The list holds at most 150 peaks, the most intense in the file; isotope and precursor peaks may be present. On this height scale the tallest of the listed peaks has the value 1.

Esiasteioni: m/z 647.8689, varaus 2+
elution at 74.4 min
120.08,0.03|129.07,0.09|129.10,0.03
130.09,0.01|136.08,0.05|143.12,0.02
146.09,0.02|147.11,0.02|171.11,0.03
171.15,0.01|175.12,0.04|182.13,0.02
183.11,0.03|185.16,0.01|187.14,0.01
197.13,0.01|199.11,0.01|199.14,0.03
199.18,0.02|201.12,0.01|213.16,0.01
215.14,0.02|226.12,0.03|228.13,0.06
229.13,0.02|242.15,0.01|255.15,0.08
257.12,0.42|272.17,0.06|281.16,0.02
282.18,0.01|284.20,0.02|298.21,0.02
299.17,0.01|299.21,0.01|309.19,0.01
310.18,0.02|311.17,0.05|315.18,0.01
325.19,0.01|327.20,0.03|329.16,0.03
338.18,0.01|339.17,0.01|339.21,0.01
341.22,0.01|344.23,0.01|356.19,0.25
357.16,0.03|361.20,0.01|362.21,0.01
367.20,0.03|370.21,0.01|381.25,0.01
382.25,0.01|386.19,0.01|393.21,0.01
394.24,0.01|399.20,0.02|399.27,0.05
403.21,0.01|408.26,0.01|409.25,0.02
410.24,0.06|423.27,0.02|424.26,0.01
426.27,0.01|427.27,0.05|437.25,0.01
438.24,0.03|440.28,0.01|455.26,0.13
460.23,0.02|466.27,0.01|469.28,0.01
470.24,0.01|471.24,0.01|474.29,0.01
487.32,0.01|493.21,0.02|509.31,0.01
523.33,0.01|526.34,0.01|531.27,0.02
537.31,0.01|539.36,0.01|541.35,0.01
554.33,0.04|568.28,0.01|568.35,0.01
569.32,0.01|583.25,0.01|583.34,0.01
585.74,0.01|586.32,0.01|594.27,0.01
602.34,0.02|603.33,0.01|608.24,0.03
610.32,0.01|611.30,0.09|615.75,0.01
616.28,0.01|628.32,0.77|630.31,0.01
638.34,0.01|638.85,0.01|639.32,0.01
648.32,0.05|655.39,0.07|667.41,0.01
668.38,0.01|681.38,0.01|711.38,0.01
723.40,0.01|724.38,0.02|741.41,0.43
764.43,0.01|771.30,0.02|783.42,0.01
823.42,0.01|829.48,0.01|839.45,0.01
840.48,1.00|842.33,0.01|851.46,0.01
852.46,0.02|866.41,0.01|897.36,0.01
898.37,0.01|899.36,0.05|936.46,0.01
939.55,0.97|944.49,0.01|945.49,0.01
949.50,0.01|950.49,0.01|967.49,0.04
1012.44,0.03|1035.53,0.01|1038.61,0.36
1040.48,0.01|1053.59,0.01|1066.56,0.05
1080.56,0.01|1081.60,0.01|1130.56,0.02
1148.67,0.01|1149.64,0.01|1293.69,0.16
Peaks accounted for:
| m/z | ion |
|---|---|
| 175.12 | y1 |
| 272.17 | y2 |
| 403.21 | y3 |
| 460.23 | y4 |
| 531.27 | y5 |
| 628.32 | y6 |
| 741.41 | y7 |
| 840.48 | y8 |
| 939.55 | y9 |
| 1038.61 | y10 |
| 129.07 | b2 |
| 257.12 | b3 |
| 356.19 | b4 |
| 455.26 | b5 |
| 554.33 | b6 |
| 667.41 | b7 |
| 255.15 | y2-NH3 |
| 386.19 | y3-NH3 |
| 611.30 | y6-NH3 |
| 724.38 | y7-NH3 |
| 1149.64 | y11-NH3 |
| 338.18 | b4-H2O |
| 339.17 | b4-NH3 |
| 437.25 | b5-H2O |
| 438.24 | b5-NH3 |
| 537.31 | b6-NH3 |
| 229.13 | a3 |
| 427.27 | a5 |
| 526.34 | a6 |
| 171.15 | internal-VV-CO |
| 185.16 | internal-VI-CO |
| 199.14 | internal-VV |
| 213.16 | internal-VI |
| 226.12 | internal-PAG |
| 228.13 | internal-QV |
| 282.18 | internal-IPA |
| 298.21 | internal-VVV |
| 299.17 | internal-AQV |
| 327.20 | internal-QVV |
| 357.16 | internal-PAGM |
| 381.25 | internal-VIPA |
| 426.27 | internal-QVVV |
Best match: GAQVVVIPAGMPR (confidence 99%)
PTMs: none
Chemical formula: C57H99N17O15S
Monoisotopic mass: 1293.7227 Da
Mass error: +0.4 ppm
Neutral mass: 1293.723 Da
Order not fixed by the main ion series: G1-A2

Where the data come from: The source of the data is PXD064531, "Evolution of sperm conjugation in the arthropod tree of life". Experimental condition: organism: Cuerna striata; material: spermatostyles (pooled from several males); extract: SDS-PAGE gel slice, in-gel tryptic digest; fraction: gel slice 4. Enzyme used for proteolysis: trypsin. Note that the instrument was Orbitrap Fusion Lumos.